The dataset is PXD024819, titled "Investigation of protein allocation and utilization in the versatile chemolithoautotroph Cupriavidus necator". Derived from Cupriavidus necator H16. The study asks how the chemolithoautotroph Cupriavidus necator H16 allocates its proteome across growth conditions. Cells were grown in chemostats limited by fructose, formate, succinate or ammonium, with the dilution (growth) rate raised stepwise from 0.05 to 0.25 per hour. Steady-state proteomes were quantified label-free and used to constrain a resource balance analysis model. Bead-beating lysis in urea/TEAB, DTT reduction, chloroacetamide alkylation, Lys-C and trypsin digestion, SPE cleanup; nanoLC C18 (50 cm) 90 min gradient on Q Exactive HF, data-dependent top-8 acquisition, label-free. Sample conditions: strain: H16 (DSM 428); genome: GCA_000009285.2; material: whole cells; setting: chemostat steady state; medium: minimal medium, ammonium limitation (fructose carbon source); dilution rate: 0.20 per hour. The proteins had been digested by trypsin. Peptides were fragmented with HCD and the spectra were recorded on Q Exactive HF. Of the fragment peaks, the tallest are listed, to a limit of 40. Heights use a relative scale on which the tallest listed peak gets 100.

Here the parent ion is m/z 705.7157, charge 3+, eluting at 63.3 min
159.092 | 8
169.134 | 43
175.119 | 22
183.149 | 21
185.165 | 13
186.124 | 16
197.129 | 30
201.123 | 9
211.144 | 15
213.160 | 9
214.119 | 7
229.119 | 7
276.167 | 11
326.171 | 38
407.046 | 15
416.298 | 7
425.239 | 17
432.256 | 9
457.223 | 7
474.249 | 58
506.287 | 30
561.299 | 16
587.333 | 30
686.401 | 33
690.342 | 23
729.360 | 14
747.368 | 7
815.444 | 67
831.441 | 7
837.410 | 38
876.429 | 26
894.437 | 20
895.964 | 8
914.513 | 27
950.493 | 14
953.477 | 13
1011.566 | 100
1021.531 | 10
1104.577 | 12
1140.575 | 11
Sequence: LVQTM[Oxidation]GTFPLPVEVIPMAR (confidence 99%)
PTMs: oxidation on M5; Error: -0.7 ppm; Bond coverage: 10 of 18; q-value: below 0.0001; Protein: Ribose-5-phosphate isomerase A (rpiA, Q0K980); Position in protein: 126-144; Organism: Cupriavidus necator; Neutral mass: 2114.125 Da; Order not fixed by the main ion series: L1-V2, Q3-T7, P9-L10, P16-A18
Interpreted peaks:
159.092 | 8 n/a
169.134 | 43 int(PV-CO)
175.119 | 22 y1
183.149 | 21 int(PL-CO)
185.165 | 13 a2
186.124 | 16 n/a
197.129 | 30 int(PV)
201.123 | 9 int(VE-CO)
211.144 | 15 int(PL)
213.160 | 9 b2
214.119 | 7 n/a
229.119 | 7 int(VE)
276.167 | 11 n/a
326.171 | 38 int(PVE)
407.046 | 15 n/a
416.298 | 7 n/a
425.239 | 17 b4-NH3
432.256 | 9 n/a
457.223 | 7 y4-NH3
474.249 | 58 y4
506.287 | 30 y9 2+
561.299 | 16 n/a
587.333 | 30 y5
686.401 | 33 y6
690.342 | 23 n/a
729.360 | 14 b7-H2O
747.368 | 7 b7
815.444 | 67 y7
831.441 | 7 n/a
837.410 | 38 n/a
876.429 | 26 b8-H2O
894.437 | 20 b8
895.964 | 8 n/a
914.513 | 27 y8
950.493 | 14 n/a
953.477 | 13 n/a
1011.566 | 100 y9
1021.531 | 10 n/a
1104.577 | 12 b10
1140.575 | 11 n/a